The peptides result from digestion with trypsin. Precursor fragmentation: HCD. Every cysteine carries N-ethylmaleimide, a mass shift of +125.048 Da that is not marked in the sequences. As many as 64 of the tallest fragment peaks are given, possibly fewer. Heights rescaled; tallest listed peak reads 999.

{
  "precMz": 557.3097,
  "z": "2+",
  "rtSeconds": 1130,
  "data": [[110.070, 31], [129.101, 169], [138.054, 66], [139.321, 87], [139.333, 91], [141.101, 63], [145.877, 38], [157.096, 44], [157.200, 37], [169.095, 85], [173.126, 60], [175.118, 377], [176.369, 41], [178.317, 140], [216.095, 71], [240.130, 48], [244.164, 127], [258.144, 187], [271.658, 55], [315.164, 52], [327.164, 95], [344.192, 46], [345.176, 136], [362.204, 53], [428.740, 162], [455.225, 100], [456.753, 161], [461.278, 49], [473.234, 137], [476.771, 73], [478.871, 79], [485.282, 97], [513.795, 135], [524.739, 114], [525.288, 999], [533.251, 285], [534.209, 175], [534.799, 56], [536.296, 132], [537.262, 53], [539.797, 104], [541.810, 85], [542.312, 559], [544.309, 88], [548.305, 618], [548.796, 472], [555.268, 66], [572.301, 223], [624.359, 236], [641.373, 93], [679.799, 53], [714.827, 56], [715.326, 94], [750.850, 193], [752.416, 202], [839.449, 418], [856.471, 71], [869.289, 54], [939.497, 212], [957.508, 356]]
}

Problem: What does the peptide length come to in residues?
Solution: A total of 10 residues.

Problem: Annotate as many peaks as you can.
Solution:
y1 +R 175.118
y4 +PNR 542.312
y7 +SQV 856.471
y7^2+ 428.740
y8^2+ +L 485.282
y9^2+ +G 513.795
b3 +SGL 258.144
b4 +S 345.176
b5 +Q 473.234
b6 +V 572.301
b9 +PNR 939.497
y4-17 525.288
y5-17 624.359
y6-17 752.416
y7-17 839.449
y8-17^2+ 476.771
b3-18 240.130
b4-18 327.164
b5-18 455.225
a6 544.309
precursor-18^2+ 548.305
precursor-17^2+ 548.796
SQ internal 216.095
SQV internal 315.164

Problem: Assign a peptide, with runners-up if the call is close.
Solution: SGLSQVPNRR [99%]

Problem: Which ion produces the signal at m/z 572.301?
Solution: The ion b6 accounts for m/z 572.301: the first 6 residues (SGLSQV), charge 1+.

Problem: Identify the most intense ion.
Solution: The peak at m/z 525.288 is the ion y4-17, which here means the last 4 residues (PNRR), charge 1+ after loss of ammonia.

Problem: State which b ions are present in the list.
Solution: b3, b4, b5, b6 and b9.

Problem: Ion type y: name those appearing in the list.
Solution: y1, y4, y7, y8 and y9.